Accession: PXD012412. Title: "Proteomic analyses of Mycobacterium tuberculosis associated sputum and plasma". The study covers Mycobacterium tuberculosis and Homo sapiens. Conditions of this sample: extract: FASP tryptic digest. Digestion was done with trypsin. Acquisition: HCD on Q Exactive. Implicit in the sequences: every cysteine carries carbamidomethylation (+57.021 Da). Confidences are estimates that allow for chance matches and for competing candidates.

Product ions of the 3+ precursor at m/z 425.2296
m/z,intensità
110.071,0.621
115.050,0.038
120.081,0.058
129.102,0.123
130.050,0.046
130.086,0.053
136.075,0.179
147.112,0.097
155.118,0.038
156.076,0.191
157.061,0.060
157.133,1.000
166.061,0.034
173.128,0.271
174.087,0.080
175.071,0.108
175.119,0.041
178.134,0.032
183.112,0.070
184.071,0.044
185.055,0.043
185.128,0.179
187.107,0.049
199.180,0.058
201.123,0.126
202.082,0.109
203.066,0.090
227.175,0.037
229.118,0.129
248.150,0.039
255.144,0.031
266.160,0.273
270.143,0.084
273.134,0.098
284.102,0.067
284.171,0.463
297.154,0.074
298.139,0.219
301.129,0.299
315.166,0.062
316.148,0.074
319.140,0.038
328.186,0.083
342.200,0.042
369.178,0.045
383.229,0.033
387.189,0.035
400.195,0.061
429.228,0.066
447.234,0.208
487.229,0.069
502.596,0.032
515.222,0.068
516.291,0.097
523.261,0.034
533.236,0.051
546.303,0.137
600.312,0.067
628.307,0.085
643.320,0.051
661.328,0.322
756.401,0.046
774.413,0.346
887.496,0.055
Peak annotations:
175.119 y(1)+
447.234 y(4)+
546.303 y(5)+
774.413 y(7)+
887.496 y(8)+
229.118 b(2)+
387.189 b(4)+
429.228 y(4)-H2O+
756.401 y(7)-H2O+
369.178 b(4)-H2O+
201.123 a(2)+
Top candidate: EVASLDLVSQGR
Conf.: probable
PTMs: none | Molecular formula: C53H92N16O20 | Theoretical neutral mass: 1272.6674 Da | Precursor error: -0.3 ppm | Matched intensity: 16% | From protein: Conserved protein (Rv3079c, I6XG43) | Position in protein: 97-108 | Organism: Mycobacterium tuberculosis